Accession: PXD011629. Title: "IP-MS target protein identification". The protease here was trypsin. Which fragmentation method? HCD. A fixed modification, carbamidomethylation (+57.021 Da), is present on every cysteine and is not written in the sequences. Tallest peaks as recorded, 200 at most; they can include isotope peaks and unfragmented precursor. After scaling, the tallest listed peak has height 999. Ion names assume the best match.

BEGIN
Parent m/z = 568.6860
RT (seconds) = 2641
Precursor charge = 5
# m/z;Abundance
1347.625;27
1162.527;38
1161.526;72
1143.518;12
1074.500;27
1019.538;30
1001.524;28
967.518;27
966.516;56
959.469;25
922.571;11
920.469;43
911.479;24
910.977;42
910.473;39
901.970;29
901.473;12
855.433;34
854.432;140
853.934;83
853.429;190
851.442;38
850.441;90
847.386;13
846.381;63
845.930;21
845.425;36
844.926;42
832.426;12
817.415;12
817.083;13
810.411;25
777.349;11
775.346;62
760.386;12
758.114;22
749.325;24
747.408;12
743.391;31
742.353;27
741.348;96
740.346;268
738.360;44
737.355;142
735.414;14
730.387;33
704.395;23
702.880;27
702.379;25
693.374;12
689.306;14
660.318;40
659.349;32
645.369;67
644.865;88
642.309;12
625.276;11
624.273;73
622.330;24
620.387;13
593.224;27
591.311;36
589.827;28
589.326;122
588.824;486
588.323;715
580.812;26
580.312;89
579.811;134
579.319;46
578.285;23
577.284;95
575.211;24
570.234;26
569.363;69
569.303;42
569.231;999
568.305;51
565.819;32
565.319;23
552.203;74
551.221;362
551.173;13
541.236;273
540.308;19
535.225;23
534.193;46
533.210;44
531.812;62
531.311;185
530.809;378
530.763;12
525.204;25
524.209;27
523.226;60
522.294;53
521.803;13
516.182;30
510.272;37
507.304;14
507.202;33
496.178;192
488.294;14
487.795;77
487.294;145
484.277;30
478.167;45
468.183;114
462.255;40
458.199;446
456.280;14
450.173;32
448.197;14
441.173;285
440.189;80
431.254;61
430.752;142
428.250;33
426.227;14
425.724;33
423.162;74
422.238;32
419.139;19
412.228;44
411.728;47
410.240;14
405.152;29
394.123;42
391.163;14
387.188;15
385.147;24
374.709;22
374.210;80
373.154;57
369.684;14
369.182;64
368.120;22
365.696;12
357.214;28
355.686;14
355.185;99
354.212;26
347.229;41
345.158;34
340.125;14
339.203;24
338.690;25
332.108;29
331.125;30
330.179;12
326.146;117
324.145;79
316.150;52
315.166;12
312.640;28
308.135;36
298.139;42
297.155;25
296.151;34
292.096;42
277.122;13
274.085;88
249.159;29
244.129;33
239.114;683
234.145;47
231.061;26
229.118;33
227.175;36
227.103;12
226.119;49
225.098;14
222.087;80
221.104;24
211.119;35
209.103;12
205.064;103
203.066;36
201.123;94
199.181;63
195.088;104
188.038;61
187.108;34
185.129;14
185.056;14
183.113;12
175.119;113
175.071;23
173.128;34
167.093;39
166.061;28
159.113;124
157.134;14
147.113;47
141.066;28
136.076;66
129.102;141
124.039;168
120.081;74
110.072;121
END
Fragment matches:
175.119,y1+
338.690,y5++
747.408,y6+
374.210,y6++
430.752,y7++
487.294,y8++
530.809,y9++
354.212,y9+++
588.323,y10++
644.865,y11++
702.379,y12++
810.411,y14++
910.473,y16++
817.083,y22+++
205.064,b2+
292.096,b3+
391.163,b4+
593.224,b6+
777.349,b8+
522.294,y4-NH3+
659.349,y5-NH3+
330.179,y5-NH3++
730.387,y6-NH3+
365.696,y6-NH3++
422.238,y7-NH3++
521.803,y9-H2O++
579.319,y10-H2O++
579.811,y10-NH3++
693.374,y12-H2O++
844.926,y15-H2O++
901.473,y16-H2O++
141.066,b2-CH4SO+
274.085,b3-H2O+
373.154,b4-H2O+
575.211,b6-H2O+
642.309,b7-CH4SO+
298.139,internal SDL-H2O
315.166,internal ADK
316.150,internal SDL
332.108,internal TDD
357.214,internal DKL
387.188,internal SDLA
419.139,internal STDD
428.250,internal LADK
110.072,immonium H
374.709,y6++ 13C
431.254,y7++ 13C
487.795,y8++ 13C
488.294,y8++ 13C2
531.311,y9++ 13C
531.812,y9++ 13C2
580.312,y10-NH3++ 13C
580.812,y10-NH3++ 13C2
588.824,y10++ 13C
589.326,y10++ 13C2
589.827,y10++ 13C3
645.369,y11++ 13C
702.880,y12++ 13C
817.415,y22+++ 13C
845.425,y15-H2O++ 13C
845.930,y15-H2O++ 13C2
910.977,y16++ 13C
911.479,y16++ 13C2
Top hit: GM(ox)SVSDLADKLSTDDLN(deam)SLIAHAHRR (90%)
Modifications: oxidation on M2 and deamidation on N17 | Formula: C117H195N37O43S | Theoretical neutral mass: 2838.3930 Da | Precursor mass error: +0.2 ppm | Matched intensity: 33% | Bond coverage: 16 of 25 | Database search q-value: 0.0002 | Organism: Homo sapiens | Stretches of unproven order: G1-M2, S5-D6, L7-A8, D9-K10, L11-S12, T13-D14, H22-R25